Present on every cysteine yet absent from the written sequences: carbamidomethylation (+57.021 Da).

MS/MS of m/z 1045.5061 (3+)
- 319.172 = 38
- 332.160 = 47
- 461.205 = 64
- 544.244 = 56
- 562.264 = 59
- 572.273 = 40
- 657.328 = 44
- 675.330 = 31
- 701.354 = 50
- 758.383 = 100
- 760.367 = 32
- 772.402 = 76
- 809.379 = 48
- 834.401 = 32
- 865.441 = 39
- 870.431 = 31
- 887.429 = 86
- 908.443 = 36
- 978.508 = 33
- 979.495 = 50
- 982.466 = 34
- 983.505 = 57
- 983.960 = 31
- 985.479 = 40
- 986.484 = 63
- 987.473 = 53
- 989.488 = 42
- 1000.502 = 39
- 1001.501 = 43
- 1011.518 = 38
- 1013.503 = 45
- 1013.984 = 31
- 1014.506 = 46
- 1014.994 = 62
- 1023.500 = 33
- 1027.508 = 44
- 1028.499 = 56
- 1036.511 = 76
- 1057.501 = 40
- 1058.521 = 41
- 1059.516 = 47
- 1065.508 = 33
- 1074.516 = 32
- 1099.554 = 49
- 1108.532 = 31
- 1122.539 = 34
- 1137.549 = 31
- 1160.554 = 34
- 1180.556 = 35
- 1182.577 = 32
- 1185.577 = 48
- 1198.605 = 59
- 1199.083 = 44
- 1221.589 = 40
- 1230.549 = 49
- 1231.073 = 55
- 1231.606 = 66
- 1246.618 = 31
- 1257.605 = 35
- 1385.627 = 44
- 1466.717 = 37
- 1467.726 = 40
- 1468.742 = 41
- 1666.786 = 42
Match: SPFETITDNTPFTSVNHM(ox)VLDSIYFSR (good)
Molecular formula: C140H208N34O46S; Monoisotopic mass: 3133.4703 Da; Share of listed intensity explained: 31%; Backbone bonds with an ion: 11 of 26; From protein: Extracellular matrix organizing protein FRAS1 (FRAS1, Q86XX4); Measured neutral mass: 3133.496 Da; Order not fixed by the main ion series: S1-F3, T5-I6, T7-D8, P11-H17, M18-V19, S22-I23, Y24-R27
Ion assignments: 572.273 is y4 | 772.402 is y6 +SI | 887.429 is y7 +D | 1000.502 is y8 +L | 1246.618 is y10 +M(ox)V | 1014.994 is y17²⁺ | 1065.508 is y18²⁺ +T | 1122.539 is y19²⁺ +N | 332.160 is b3 +SPF | 461.205 is b4 +E | 675.330 is b6 +TI | 1666.786 is y14-NH3 | 1221.589 is y21-H2O²⁺ | 1466.717 is y25-H2O²⁺ | 544.244 is b5-H2O | 657.328 is b6-H2O | 758.383 is b7-H2O | 1001.501 is y8+i
Probable second peptide in the scan: DVVFNYLHATAFQGTPLAQAVEGPSENVR [z=3] - 701.354 is y6 | 986.484 is y9 | 1059.516 is b9 | 1185.577 is y11 | 1231.606 is b11

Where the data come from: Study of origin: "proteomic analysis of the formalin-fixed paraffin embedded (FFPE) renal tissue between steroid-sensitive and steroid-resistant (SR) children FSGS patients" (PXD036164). The sample under study is from Homo sapiens. The sample: material: kidney biopsy, formalin-fixed paraffin-embedded; clinical group: focal segmental glomerulosclerosis (children). Enzymatic digestion was performed using trypsin. MS/MS on Q Exactive HF, fragmentation by HCD.